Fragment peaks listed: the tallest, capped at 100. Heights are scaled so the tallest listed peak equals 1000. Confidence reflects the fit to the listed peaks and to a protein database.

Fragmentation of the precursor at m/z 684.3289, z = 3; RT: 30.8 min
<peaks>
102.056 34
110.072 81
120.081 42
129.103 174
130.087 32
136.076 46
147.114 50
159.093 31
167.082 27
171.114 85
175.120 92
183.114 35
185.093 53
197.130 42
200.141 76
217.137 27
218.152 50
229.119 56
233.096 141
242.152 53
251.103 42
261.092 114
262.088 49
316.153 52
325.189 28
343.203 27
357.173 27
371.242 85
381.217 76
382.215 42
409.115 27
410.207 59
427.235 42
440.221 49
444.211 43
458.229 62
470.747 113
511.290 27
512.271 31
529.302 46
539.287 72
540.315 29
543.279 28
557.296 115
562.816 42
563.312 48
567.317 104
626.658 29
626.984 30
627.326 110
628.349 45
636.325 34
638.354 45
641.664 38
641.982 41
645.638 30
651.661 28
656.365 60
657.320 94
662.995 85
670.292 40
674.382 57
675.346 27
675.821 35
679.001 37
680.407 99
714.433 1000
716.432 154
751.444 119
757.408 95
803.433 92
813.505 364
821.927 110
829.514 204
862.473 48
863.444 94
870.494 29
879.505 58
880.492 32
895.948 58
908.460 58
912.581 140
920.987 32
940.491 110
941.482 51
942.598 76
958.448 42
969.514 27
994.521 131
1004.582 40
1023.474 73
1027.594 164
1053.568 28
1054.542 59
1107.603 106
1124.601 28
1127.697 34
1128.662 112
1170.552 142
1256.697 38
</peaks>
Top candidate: M[+15.9949]NM[+15.9949]EFIEAIHELEKER (confident, 99%)
Modified residues: oxidation on M1 and oxidation on M3
Chemical formula: C87H139N23O30S2
Calculated mass: 2049.9500 Da
Mass error: +7.3 ppm
Cleavages seen: 10 of 15
Protein match: Transcription termination/antitermination protein NusA (nusA, A0A8S0X0F1)
Location: 1-16
Matched peaks:
- y7++, 470.747
- y7, 940.491
- y10++, 627.326
- y13++, 821.927
- y12++, 757.408
- y6, 803.433
- y1, 175.120
- precursor-CH4SO+++, 662.995
- imm. H, 110.072
- y5-H2O, 656.365
- y5, 674.382
- b2, 262.088
- y9++, 562.816
- imm. F, 120.081
- imm. E, 102.056
- y8, 1053.568
- y4-H2O, 543.279
- y9, 1124.601
- b3, 409.115
- y11-NH3++, 675.346
Probably mixed in: LGANAILGVSLAAAK [z=2] - y1 147.114, b2 171.114, y2 218.152, b3 242.152, b6 540.315, y8 716.432, y9 829.514, y10 942.598

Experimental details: Taxon: Acididesulfobacillus acetoxydans. Sample conditions: strain: DSM 29876; material: cells; medium: anoxic basal medium with glycerol and yeast extract; time: mid-exponential phase; treatment: nitrate as electron acceptor (20 mM nitrate). The proteins had been digested by trypsin. Instrument: Orbitrap Exploris 480; fragmentation: HCD.